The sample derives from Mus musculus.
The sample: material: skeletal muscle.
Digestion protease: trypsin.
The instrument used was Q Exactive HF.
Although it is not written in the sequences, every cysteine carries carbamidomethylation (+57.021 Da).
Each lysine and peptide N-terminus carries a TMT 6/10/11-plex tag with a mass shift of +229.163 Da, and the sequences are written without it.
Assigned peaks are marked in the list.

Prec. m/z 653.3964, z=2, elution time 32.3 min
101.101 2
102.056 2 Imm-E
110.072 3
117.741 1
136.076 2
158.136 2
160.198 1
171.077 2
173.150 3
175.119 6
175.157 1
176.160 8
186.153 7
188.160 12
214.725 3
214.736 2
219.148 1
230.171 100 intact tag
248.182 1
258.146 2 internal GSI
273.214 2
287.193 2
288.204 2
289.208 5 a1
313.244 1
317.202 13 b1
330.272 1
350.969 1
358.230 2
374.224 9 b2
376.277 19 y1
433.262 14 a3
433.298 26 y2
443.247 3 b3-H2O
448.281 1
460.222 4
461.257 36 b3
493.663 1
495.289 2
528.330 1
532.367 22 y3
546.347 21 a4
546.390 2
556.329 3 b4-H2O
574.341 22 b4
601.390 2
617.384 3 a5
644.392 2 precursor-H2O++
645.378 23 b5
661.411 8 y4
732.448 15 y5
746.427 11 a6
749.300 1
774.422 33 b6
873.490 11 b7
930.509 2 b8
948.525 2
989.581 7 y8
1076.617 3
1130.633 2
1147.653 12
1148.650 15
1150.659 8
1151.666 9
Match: SGSIAEVGK (firm, 99%)
Formula: C51[13C]8H102N12[15N]2O18 | Share of listed intensity explained: 76% | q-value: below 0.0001 | Source protein: Glycogen debranching enzyme (Agl, F8VPN4) | Location: 978-986 | Residues whose order the peaks leave open: none